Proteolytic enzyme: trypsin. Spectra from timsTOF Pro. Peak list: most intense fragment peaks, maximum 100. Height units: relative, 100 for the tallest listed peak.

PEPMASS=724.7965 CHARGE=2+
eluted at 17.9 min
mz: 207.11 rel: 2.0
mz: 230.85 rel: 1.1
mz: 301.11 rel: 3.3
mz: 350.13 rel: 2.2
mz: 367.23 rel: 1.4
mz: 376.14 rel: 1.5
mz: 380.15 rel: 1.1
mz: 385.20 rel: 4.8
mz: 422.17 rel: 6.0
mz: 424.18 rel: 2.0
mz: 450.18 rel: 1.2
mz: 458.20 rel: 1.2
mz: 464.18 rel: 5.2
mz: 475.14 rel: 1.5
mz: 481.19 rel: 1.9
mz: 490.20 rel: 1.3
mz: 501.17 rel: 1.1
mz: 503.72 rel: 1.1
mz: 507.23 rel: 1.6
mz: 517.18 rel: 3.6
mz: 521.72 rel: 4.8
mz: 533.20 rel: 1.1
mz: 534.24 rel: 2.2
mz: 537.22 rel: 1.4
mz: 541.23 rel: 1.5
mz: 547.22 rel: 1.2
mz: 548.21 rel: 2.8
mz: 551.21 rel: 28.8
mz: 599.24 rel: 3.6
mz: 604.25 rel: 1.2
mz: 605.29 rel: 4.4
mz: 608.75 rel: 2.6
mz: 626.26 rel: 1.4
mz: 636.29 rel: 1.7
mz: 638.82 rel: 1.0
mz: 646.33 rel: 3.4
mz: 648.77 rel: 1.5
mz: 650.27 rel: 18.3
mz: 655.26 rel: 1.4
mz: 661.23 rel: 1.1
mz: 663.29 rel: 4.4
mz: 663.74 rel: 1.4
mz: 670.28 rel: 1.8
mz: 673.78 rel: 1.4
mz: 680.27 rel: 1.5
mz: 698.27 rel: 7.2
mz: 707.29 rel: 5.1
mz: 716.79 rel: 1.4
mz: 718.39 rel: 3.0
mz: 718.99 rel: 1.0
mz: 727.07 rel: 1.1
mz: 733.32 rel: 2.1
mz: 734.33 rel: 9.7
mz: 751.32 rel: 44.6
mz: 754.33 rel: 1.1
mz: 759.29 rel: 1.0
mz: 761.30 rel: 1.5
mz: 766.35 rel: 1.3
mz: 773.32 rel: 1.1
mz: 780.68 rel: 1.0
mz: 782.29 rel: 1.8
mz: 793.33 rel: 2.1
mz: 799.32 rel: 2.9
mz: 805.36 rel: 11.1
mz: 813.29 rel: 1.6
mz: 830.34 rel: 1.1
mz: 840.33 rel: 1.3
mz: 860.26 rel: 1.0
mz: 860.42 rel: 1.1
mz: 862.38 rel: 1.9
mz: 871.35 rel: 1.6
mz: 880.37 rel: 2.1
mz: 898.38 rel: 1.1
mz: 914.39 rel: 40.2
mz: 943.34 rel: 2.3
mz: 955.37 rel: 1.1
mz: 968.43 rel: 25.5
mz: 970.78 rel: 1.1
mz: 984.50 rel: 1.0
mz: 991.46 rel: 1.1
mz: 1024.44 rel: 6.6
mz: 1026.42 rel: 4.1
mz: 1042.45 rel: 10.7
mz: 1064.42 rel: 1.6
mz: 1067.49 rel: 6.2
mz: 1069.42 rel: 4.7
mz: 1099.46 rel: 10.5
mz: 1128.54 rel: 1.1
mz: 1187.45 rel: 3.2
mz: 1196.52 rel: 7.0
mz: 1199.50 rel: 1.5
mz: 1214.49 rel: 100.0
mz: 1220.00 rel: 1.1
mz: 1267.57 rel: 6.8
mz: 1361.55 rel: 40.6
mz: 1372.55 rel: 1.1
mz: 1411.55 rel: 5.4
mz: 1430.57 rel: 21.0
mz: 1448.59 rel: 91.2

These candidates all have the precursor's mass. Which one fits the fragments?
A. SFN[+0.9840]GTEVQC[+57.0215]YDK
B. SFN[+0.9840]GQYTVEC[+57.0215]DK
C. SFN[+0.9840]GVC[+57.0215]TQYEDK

B, which is SFN[+0.9840]GQYTVEC[+57.0215]DK. The counts of b and y ions that match are 7 for A, 14 for B and 7 for C.

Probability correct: 0.99
Fragment ions: a2 (207.11), int(N[+0.9840]GQ) (301.11), b3 (350.13), y3 (422.17), int(N[+0.9840]GQY) (464.18), int(TVEC[+57.0215]) (490.20), y8^2 (521.72), y4-H2O (533.20), y9-H2O^2 (541.23), y4 (551.21), y10-NH3^2 (599.24), y5 (650.27), b6-H2O (680.27), b6 (698.27), y6-H2O (733.32), y6 (751.32), b7-NH3 (782.29), b7 (799.32), b8-H2O (880.37), b8 (898.38), y7 (914.39), y8-H2O (1024.44), y8 (1042.45), y9 (1099.46), b10 (1187.45), y10 (1214.49), y11 (1361.55), prec (1448.59)